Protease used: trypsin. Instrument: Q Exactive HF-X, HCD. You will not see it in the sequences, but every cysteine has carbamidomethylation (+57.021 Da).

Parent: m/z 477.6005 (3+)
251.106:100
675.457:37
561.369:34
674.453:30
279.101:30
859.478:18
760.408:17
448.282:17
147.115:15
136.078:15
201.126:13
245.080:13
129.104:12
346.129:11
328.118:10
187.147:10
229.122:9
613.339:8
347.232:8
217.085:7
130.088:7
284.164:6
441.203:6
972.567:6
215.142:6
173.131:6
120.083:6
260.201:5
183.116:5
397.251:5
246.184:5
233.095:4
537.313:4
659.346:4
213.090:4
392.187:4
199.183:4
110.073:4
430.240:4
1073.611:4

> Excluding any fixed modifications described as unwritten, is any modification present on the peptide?
The answer is no.

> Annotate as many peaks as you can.
147.12 -> y1; 613.34 -> y5; 760.41 -> y6; 859.48 -> y7; 430.24 -> y7++; 972.57 -> y8; 1073.61 -> y9; 537.31 -> y9++; 659.35 -> y11++; 229.12 -> b2; 129.10 -> y1-H2O; 130.09 -> y1-NH3; 441.20 -> b4-H2O; 201.13 -> a2; 328.12 -> internal DET-H2O; 346.13 -> internal DET; 110.07 -> Imm-H; 120.08 -> Imm-F

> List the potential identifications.
IDETIVFHSLEK
Assignment confidence: 0.90